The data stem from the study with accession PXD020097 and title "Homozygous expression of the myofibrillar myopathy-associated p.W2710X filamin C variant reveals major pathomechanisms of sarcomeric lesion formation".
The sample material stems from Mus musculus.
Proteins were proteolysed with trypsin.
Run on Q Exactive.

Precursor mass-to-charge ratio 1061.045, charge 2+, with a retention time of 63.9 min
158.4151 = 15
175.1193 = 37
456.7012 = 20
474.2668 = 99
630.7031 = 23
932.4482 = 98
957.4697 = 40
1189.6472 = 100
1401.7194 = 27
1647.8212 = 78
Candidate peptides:
#1 IRAESYPDSSTLVIDVAER (60%)
Neutral mass: 2120.075 Da
Labelled peaks: 175.1193 is y1 | 474.2668 is y4 | 932.4482 is b8 | 1189.6472 is y11 | 1401.7194 is y13 | 1647.8212 is b15